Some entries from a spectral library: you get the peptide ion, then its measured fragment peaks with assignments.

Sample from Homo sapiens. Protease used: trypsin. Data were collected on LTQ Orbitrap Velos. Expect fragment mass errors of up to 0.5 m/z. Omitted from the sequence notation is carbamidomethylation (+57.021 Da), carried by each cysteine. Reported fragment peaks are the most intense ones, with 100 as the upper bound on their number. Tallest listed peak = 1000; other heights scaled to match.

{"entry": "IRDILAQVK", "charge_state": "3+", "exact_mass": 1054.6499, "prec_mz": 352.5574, "mass_to_charge": [120.47, 140.12, 147.13, 159.18, 175.11, 178.65, 185.14, 193.21, 197.16, 201.23, 209.05, 214.82, 217.37, 222.31, 223.37, 225.09, 228.32, 229.27, 235.74, 236.66, 239.25, 240.41, 242.33, 246.32, 249.07, 249.80, 279.73, 283.60, 292.40, 293.33, 306.23, 306.92, 356.44, 374.30, 385.36, 407.58, 413.96, 416.86, 445.30, 446.36, 447.46, 472.53, 474.32, 498.21, 499.28, 511.08, 558.36, 559.33, 560.61, 569.33, 570.29, 611.47, 612.43, 625.10, 626.17, 641.33], "relInt": [15, 16, 12, 21, 18, 11, 21, 27, 25, 53, 11, 18, 21, 14, 97, 10, 16, 50, 246, 21, 15, 27, 15, 18, 25, 104, 278, 110, 1000, 110, 256, 96, 36, 117, 103, 55, 101, 265, 955, 378, 53, 47, 48, 589, 176, 26, 104, 49, 39, 54, 42, 63, 28, 26, 26, 25], "label": ["", "", "", "", "", "", "", "b3 2+", "", "", "", "", "", "", "y4 2+", "", "", "", "", "", "", "", "", "", "", "b4 2+", "y5 2+", "", "", "", "b5 2+", "", "", "y3", "", "", "", "", "y4", "y4 isotope", "", "", "", "b4", "b4 isotope", "", "y5", "y5 isotope", "", "", "", "b5", "b5 isotope", "", "", ""]}
Confidence: very likely, 90%

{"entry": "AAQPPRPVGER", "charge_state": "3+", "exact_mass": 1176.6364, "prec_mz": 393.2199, "mass_to_charge": [115.11, 143.09, 169.12, 171.03, 172.12, 175.15, 196.96, 242.18, 279.37, 285.28, 288.35, 297.28, 308.32, 311.31, 313.30, 346.02, 359.52, 361.35, 362.49, 409.44, 410.31, 440.08, 460.14, 468.98, 473.38, 481.33, 509.66, 518.46, 519.25, 531.94, 544.34, 545.39, 553.94, 557.35, 615.41, 616.40, 621.35, 622.33, 686.48, 687.52], "relInt": [19, 128, 12, 181, 13, 26, 26, 70, 132, 24, 36, 20, 74, 34, 32, 56, 68, 91, 28, 31, 20, 38, 38, 137, 144, 39, 61, 1000, 86, 47, 151, 49, 151, 41, 592, 184, 61, 17, 69, 22], "label": ["a2", "b2", "", "", "", "y1", "", "", "y5 2+", "", "", "", "", "b6 2+", "", "", "", "y3", "y3 isotope", "b8 2+", "", "", "", "", "", "", "", "y9 2+", "", "", "", "", "y10 2+", "y5", "", "", "b6", "b6 isotope", "", ""]}
Confidence: near certain, 98%